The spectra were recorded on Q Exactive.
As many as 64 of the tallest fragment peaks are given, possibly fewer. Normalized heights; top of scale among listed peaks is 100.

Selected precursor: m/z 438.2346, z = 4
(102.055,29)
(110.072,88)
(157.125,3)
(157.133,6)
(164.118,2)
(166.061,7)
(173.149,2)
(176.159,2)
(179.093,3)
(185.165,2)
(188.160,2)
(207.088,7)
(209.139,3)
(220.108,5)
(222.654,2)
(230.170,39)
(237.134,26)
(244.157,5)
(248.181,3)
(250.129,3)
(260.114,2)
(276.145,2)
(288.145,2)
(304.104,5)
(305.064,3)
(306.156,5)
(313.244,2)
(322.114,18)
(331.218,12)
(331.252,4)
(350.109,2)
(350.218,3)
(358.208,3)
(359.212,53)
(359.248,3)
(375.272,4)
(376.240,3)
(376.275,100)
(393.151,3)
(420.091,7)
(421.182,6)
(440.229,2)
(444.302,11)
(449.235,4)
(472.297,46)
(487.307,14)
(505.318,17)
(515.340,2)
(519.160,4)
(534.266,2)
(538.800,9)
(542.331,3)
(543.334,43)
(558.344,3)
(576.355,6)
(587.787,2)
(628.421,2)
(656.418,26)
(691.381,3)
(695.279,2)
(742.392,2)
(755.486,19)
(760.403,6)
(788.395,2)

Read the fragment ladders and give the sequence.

A neutral mass of 1748.909 Da follows from the precursor at m/z 438.2346 with charge 4+.

The y series is read from the C-terminus and starts from water plus a proton (19.018):
y1 376.275: +357.257 = K(+229.16)
y2 505.318: +129.043 = E
y3 576.355: +71.037 = A
y4 691.381: +115.026 = D
Going from the last y ion to the whole peptide (MH+): 1058.54 = a gap that this step does not resolve

b series, read from the N-terminus, starting from a proton (1.007):
b1 359.212: +358.205 = E with the terminal +229.16
b2 472.297: +113.085 = L/I
b3 543.334: +71.037 = A
b4 656.418: +113.084 = L/I
b5 755.486: +99.068 = V

Across the two ladders, b 755.486 to the complement of y 691.381: 304.06 = a gap that this step does not resolve

That gives [TMT6plex]-ELALV[304.06 Da]DAEK[TMT6plex]; these steps do not settle the rest. Any L could be I.

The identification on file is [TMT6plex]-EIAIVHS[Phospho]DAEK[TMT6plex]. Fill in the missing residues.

The gap of 304.06 is HS[Phospho], calculated 304.057.
The peptide's calculated mass is 1748.912 Da.

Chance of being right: 0.99
Fragment ions: 376.275 (y1); 110.072 (immonium H); 359.212 (b1); 472.297 (b2); 543.334 (b3); 230.170 (tag ion); 102.055 (immonium E); 656.418 (b4); 237.134 (internal VH); 755.486 (b5); 505.318 (y2); 487.307 (y2-18); 331.218 (a1); 444.302 (a2); 538.800 (b8-98^2); 420.091 (internal HS[Phospho]D); 421.182 (y5-17^2); 576.355 (y3); 760.403 (y5-98); 244.157 (y2-18^2); 449.235 (y6-98^2); 519.160 (internal VHS[Phospho]D); 558.344 (y3-18); 305.064 (internal HS[Phospho]); 209.139 (internal VH-28); 350.218 (internal IVH); 691.381 (y4); 359.248 (y1-17); 515.340 (a3); 628.421 (a4); 587.787 (b8^2)